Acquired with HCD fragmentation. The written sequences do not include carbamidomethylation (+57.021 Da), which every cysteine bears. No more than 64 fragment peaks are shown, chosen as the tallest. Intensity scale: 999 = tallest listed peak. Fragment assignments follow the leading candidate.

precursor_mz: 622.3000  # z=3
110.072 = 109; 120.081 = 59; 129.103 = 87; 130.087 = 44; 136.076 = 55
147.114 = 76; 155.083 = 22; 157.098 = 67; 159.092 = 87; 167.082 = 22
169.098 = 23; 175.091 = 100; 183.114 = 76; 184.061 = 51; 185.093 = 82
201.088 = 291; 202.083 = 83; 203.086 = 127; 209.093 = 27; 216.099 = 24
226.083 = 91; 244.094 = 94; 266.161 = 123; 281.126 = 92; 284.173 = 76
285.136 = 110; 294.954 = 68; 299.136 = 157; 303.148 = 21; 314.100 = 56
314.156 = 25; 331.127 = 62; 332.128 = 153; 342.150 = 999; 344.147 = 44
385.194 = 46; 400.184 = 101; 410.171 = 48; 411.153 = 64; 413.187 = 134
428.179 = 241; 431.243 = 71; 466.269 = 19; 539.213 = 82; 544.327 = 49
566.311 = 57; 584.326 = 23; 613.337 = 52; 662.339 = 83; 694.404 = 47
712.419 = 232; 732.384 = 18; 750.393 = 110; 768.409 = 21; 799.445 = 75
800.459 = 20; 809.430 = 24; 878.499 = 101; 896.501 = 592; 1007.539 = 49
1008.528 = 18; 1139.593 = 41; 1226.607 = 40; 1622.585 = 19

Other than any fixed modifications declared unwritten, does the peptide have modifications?
Yes. To be listed: cyclisation to pyroglutamate on the N-terminus.

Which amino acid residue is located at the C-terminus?
Residue: lysine (K).

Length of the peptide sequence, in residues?
17 residues in total.

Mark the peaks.
147.114 -> y1 +K, 284.173 -> y2 +H, 431.243 -> y3 +F, 544.327 -> y4 +L, 712.419 -> y6 +PA, 799.445 -> y7 +S, 896.501 -> y8 +P, 1139.593 -> y10 +NE, 662.339 -> y12^2+ +PS, 342.150 -> b3 +[Gln->pyro-Glu]-QVM, 413.187 -> b4 +A, 129.103 -> y1-H2O, 130.087 -> y1-NH3, 266.161 -> y2-H2O, 878.499 -> y8-H2O, 1007.539 -> y9-H2O, 1008.528 -> y9-NH3, 183.114 -> a2, 314.156 -> a3, 385.194 -> a4, 157.098 -> PS-CO internal, 167.082 -> PS-H2O internal, 169.098 -> PA internal, 175.091 -> MA-CO internal, 185.093 -> PS internal, 201.088 -> AE internal, 202.083 -> SN internal, 203.086 -> MA internal, 216.099 -> NE-CO internal, 226.083 -> NE-H2O internal, 244.094 -> NE internal, 281.126 -> PSN-H2O internal, 285.136 -> FH internal, 299.136 -> PSN internal, 331.127 -> SNE internal, 332.128 -> MAE internal, 428.179 -> EPSN internal, 466.269 -> PSPAL internal, 566.311 -> PALFH internal, 613.337 -> PSPALF internal, 110.072 -> immonium H, 120.081 -> immonium F

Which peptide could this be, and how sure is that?
[Gln->pyro-Glu]-QVMAEPSNEPSPALFHK (confidence 0.90)

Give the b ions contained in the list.
b3 and b4.

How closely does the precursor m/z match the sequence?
-2.3 ppm, based on a calculated m/z of 622.3015.

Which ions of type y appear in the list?
y1, y2, y3, y4, y6, y7, y8, y10 and y12.

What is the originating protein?
Histone-lysine N-methyltransferase SMYD1 (SMYD1, Q8NB12), residues 472 to 488.